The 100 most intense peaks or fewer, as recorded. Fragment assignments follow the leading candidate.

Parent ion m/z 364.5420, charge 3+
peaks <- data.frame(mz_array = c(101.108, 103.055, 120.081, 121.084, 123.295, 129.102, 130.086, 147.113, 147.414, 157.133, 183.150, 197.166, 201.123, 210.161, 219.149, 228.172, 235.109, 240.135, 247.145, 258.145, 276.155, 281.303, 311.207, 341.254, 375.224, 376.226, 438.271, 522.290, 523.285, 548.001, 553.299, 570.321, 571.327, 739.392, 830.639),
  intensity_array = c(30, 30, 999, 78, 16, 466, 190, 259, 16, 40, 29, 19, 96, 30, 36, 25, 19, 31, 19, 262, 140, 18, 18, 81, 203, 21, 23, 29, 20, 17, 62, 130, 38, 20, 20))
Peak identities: 147.113 [y1 +K], 276.155 [y2 +E], 375.224 [y3 +V], 522.290 [y4 +F], 228.172 [b2 +KV], 341.254 [b3 +I], 570.321 [b5 +ND], 129.102 [y1-H2O], 130.086 [y1-NH3], 258.145 [y2-H2O], 210.161 [b2-H2O], 438.271 [b4-NH3], 219.149 [b4-H2O++], 553.299 [b5-NH3], 101.108 [a1], 247.145 [internal FV], 120.081 [immonium F], 121.084 [immonium F isotope], 376.226 [y3 isotope], 571.327 [b5 isotope]
ID: KVINDFVEK [99%]
Error: +1.7 ppm; Backbone bonds with an ion: 6 of 8; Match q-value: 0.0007; Residues whose order the peaks leave open: K1-V2, N4-D5

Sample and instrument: The study's record names Homo sapiens and Mus musculus. 5 µl CSF digested with LysC/trypsin in deoxycholate buffer, reduced/alkylated, STAGE-tip C18 desalted; nanoLC C18 30 cm column, 200 min gradient, Q Exactive top-10 data-dependent acquisition, label-free quantification. Sample details: material: cerebrospinal fluid. The proteins had been digested by trypsin. Mass spectrometer: Q Exactive. Fragmentation method: HCD.